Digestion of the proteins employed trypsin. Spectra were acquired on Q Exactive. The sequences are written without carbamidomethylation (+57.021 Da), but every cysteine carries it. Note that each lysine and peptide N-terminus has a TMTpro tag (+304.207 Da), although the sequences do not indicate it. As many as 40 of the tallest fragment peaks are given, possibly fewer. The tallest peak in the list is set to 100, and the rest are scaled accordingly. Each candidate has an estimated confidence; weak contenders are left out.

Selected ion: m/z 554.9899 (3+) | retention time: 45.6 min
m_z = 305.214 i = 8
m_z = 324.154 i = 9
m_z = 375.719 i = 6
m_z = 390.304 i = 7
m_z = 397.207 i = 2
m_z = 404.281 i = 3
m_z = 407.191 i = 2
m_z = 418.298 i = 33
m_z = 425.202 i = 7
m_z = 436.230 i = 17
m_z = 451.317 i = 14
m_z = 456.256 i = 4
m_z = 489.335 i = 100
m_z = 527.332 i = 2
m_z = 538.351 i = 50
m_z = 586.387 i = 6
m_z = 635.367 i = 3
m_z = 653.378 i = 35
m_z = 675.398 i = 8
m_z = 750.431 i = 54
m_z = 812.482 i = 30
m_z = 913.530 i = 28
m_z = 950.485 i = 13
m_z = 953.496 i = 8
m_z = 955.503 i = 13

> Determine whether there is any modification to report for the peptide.
No reportable modification.

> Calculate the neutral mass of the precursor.
Using (m/z − 1.00728) × 3, the mass is 1661.948 Da.

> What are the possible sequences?
IAPPETPDSK (0.99)

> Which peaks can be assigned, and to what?
451.317 y1
538.351 y2
653.378 y3
750.431 y4
375.719 y4(2+)
418.298 b1
489.335 b2
586.387 b3
812.482 b5
913.530 b6
635.367 y3-18
390.304 a1
324.154 int PPE
425.202 int PPET
305.214 whole tag